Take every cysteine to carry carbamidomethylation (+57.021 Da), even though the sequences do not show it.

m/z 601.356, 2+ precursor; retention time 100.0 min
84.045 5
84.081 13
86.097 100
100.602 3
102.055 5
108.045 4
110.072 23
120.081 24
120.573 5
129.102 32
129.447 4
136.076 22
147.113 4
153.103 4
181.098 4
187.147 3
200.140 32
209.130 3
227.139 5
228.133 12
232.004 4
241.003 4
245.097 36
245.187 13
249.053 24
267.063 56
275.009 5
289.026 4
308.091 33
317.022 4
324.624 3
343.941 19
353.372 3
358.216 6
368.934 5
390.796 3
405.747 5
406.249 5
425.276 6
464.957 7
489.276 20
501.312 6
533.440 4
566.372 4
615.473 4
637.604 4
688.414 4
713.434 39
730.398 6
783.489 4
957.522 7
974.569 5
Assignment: NLKPLFPM(ox)LL - secure
Modified residues: oxidation on M8; Elemental formula: C58H96N12O13S; Calculated mass: 1200.6941 Da; Backbone bonds with an ion: 5 of 9; Measured neutral mass: 1200.697 Da; Specificity: one end was not made by the enzyme; Order taken from the database: N1-L2, K3-L5
Peak assignments:
mz,ion
84.081,imm K-NH3
86.097,imm L/I
120.081,imm F
200.140,a2
228.133,b2
245.187,y2
405.747,b7²⁺
425.276,y4-CH4SO
489.276,y4
566.372,b5
713.434,b6
957.522,b8
974.569,y8

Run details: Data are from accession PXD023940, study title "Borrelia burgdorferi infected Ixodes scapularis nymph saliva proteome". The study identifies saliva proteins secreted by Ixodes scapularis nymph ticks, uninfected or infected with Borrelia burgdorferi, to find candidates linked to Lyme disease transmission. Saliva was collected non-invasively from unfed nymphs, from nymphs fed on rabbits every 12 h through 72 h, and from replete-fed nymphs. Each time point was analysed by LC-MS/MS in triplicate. Sample details: organism: Ixodes scapularis; material: saliva. Digestion enzyme: trypsin. MS instrument: Q Exactive.